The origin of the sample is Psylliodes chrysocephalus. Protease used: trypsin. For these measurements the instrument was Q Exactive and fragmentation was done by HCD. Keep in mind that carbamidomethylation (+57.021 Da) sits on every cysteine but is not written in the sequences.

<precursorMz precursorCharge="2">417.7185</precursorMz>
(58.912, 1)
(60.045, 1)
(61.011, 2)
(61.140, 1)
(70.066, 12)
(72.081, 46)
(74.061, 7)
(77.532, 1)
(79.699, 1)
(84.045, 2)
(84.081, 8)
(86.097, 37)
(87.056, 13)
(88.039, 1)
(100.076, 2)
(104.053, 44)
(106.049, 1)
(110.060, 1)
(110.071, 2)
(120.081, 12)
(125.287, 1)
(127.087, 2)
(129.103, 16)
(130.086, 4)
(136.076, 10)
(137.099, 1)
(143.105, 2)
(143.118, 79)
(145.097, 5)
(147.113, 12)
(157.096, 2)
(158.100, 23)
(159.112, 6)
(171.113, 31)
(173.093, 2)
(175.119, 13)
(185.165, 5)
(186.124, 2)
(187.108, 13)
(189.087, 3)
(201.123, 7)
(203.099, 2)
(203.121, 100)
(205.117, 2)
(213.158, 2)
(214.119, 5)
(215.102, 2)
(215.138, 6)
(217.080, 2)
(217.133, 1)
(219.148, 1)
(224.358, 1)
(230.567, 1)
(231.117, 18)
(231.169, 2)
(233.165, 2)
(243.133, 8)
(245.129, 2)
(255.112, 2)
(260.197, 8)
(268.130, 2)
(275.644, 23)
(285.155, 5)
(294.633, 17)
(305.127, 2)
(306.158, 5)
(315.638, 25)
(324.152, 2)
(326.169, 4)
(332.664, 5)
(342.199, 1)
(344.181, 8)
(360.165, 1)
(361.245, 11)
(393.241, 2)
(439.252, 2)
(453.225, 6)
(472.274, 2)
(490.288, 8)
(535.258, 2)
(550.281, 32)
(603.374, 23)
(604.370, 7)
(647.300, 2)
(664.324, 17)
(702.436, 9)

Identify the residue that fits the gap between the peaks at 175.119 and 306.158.
Here the gap is 131.039, a match for methionine (M) with its residue mass of 131.040.

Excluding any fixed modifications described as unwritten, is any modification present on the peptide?
Negative.

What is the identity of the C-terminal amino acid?
The residue is arginine (R).

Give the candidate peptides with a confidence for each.
AVNPFMR [95%]

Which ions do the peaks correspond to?
  70.066 immonium P
  72.081 immonium V
  87.056 immonium N
  104.053 immonium M
  120.081 immonium F
  143.118 a_2
  171.113 b_2
  175.119 y_1
  186.124 internal VN-CO
  214.119 internal VN
  217.133 internal PF-CO
  245.129 internal PF
  268.130 b_3-NH3
  275.644 y_4++
  285.155 b_3
  306.158 y_2
  324.152 y_5-NH3++
  332.664 y_5++
  453.225 y_3
  550.281 y_4
  647.300 y_5-NH3
  664.324 y_5
Probably mixed in: MVIETLK [z=2] - y_1 147.113, b_2 231.117, y_2 260.197, y_3 361.245, y_4 490.288, y_5 603.374, y_6 702.436